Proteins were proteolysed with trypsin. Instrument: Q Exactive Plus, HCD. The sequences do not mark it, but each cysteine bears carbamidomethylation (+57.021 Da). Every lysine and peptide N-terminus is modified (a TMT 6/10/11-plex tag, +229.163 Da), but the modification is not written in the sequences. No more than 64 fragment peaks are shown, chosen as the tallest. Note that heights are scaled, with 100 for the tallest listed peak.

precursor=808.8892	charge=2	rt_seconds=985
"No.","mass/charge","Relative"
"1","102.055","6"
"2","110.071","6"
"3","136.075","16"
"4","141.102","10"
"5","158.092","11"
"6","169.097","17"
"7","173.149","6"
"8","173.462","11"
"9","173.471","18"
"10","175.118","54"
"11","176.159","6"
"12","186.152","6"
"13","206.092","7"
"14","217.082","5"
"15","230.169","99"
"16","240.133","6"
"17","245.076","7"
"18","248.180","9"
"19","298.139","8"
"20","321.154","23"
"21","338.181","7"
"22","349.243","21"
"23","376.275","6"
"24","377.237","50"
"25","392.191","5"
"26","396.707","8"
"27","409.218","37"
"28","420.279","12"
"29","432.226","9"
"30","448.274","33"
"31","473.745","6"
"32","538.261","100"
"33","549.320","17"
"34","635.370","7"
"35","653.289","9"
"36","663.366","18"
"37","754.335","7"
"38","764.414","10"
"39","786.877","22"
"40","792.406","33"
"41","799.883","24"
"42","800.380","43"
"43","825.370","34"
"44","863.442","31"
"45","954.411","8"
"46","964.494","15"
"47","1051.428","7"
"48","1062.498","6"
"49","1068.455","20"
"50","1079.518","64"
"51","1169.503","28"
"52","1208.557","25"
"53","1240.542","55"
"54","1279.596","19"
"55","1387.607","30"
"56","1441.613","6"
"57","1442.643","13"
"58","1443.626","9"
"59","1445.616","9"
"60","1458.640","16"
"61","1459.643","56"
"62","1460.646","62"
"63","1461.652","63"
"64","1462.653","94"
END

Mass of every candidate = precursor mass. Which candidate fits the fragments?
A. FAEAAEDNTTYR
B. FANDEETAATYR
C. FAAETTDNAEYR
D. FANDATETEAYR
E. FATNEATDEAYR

Best fit: E
b and y ions matched: 8 for A, 8 for B, 10 for C, 12 for D and 21 for E.

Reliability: firm
Fragment annotation: 175.118 y_1, 338.181 y_2, 409.218 y_3, 538.261 y_4, 653.289 y_5, 754.335 y_6, 825.370 y_7, 954.411 y_8, 1068.455 y_9, 1169.503 y_10, 1240.542 y_11, 377.237 b_1, 448.274 b_2, 549.320 b_3, 663.366 b_4, 792.406 b_5, 863.442 b_6, 964.494 b_7, 1079.518 b_8, 1208.557 b_9, 1279.596 b_10, 158.092 y_1-NH3, 321.154 y_2-NH3, 392.191 y_3-NH3, 1051.428 y_9-NH3, 1062.498 b_8-NH3, 349.243 a_1, 420.279 a_2, 635.370 a_4, 764.414 a_5, 799.883 p-H2O^2+, 800.380 p-NH3^2+, 217.082 TD internal, 245.076 DE internal, 102.055 imm. E, 136.075 imm. Y, 230.169 whole tag